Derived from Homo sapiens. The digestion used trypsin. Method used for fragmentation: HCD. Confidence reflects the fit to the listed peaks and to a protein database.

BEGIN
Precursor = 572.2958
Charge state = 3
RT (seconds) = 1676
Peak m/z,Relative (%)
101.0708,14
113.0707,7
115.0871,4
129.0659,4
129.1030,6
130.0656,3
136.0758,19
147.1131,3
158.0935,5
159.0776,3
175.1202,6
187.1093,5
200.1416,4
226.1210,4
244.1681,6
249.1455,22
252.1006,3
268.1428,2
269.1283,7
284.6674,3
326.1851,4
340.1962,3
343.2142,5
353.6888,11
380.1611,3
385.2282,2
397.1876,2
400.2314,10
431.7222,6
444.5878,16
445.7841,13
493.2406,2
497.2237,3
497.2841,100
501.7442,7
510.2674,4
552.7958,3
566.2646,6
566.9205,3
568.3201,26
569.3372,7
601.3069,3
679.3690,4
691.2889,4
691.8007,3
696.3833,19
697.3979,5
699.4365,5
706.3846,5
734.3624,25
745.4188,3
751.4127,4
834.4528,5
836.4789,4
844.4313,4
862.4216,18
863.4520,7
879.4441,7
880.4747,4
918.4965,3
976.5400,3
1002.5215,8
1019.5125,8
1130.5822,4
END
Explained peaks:
- y1, 175.1202
- y3, 343.2142
- y4, 400.2314
- y5, 497.2841
- y5^2, 249.1455
- y6, 568.3201
- y6^2, 284.6674
- y7, 696.3833
- b5, 734.3624
- b6, 862.4216
- b6^2, 431.7222
- b7, 1019.5125
- y1-NH3, 158.0935
- y3-NH3, 326.1851
- b7-NH3^2, 501.7442
- internal APG, 226.1210
- Q immonium, 101.0708
- Y immonium, 136.0758
Sequences that fit:
1. IRDWYQR[Deamidated]QAPGPAR, probability 98%
Mods: citrullination on R7; Calculated mass: 1713.8699 Da; Bond coverage: 8 of 13; From protein: Keratin, type I cytoskeletal 17 (KRT17, Q04695); Residues the ladder does not order: I1-Y5, P12-A13